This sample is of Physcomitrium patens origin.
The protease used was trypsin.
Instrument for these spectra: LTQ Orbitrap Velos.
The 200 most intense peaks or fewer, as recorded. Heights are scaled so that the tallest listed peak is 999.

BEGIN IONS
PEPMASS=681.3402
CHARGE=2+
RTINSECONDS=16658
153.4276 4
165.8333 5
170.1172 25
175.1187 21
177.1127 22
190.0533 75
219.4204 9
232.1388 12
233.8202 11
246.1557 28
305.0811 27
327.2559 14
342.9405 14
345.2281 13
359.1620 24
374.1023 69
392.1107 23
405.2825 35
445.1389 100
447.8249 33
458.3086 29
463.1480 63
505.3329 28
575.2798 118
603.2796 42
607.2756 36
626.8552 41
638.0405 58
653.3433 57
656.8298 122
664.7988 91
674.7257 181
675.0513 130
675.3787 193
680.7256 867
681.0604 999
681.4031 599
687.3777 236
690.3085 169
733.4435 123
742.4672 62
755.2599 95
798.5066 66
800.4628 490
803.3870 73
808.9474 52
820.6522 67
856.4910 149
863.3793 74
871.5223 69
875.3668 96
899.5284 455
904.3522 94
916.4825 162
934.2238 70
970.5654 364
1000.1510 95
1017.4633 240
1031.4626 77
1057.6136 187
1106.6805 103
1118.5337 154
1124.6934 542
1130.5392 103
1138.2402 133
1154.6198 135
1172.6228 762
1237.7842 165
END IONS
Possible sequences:
- (ac)-M(ox)DSAVLNDIIGR [high]
Molecular formula: C56H96N16O21S
Calculated monoisotopic mass: 1360.6657 Da
Precursor mass error: +0.1 ppm
Intensity explained: 34%
Cleavages seen: 10 of 11
Measured neutral mass: 1360.666 Da
Residues whose order the peaks leave open: N7-D8
Ions assigned:
y1: 175.1187
b1: 190.0533
y2: 232.1388
b2: 305.0811
y3: 345.2281
b3-H2O: 374.1023
b3: 392.1107
b4-H2O: 445.1389
y4: 458.3086
b4: 463.1480
y6: 687.3777
y7: 800.4628
y8: 899.5284
y9: 970.5654
b9: 1017.4633
y10: 1057.6136
b10: 1130.5392
y11-H2O: 1154.6198
y11: 1172.6228